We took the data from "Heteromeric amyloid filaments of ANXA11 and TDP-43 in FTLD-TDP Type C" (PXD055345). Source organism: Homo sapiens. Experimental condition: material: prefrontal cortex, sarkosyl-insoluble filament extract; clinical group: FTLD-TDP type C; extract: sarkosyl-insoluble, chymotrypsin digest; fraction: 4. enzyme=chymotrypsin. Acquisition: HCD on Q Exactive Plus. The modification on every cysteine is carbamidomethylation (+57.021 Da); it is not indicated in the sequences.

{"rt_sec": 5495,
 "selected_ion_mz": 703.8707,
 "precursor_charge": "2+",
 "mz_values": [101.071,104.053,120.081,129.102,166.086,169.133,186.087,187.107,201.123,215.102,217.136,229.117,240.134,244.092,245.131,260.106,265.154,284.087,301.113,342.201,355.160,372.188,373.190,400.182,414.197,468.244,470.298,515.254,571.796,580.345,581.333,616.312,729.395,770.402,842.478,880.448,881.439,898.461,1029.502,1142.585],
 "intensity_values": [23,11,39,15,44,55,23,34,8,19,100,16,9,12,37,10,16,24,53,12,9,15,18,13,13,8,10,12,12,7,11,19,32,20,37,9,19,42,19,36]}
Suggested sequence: IMQKDLLGQDVF
Conf.: 0.99
Error: -0.5 ppm
Explained intensity: 72%
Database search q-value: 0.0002
Species: Homo sapiens
Neutral mass: 1405.727 Da
Residues whose order the peaks leave open: I1-M2, K4-D5, G8-D10
Peak labels: 101.071 -> immonium Q | 104.053 -> immonium M | 120.081 -> immonium F | 166.086 -> y1 | 186.087 -> int. GQ | 187.107 -> int. DV-CO | 201.123 -> int. DL-CO | 215.102 -> int. DV | 217.136 -> a2 | 229.117 -> int. DL | 244.092 -> int. QD | 245.131 -> b2 | 260.106 -> int. MQ | 265.154 -> y2 | 301.113 -> int. GQD | 342.201 -> int. DLL | 372.188 -> int. QKD | 373.190 -> b3 | 400.182 -> int. GQDV | 414.197 -> int. LGQD | 470.298 -> int. KDLL | 571.796 -> b10 2+ | 616.312 -> b5 | 729.395 -> b6 | 842.478 -> b7 | 1142.585 -> b10